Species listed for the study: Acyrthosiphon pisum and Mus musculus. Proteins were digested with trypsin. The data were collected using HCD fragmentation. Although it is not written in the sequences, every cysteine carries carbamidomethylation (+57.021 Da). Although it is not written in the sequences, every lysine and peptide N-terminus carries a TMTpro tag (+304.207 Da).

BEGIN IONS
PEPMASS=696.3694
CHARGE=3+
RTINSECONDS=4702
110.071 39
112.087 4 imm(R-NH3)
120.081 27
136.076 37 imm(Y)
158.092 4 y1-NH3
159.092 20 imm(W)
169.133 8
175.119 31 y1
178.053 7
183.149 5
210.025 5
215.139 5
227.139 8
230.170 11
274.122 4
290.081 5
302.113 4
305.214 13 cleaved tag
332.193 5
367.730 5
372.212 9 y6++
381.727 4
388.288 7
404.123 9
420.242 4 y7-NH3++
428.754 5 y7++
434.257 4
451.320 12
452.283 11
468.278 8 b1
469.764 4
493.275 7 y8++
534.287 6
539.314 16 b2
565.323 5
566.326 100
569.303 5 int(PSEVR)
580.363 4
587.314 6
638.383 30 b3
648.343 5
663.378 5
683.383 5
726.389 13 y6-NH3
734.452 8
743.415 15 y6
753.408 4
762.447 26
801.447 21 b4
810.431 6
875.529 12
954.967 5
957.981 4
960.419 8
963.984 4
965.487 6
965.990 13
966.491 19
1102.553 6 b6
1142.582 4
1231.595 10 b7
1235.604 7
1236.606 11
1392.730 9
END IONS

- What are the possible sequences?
  YAVYWDELPSEVRR
Reliability: almost certain, 99%

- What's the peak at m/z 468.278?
  m/z 468.278 is labelled b1, which refers to the first residue (Y), charge 1+.

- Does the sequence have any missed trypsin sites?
  The peptide has 1, after R13.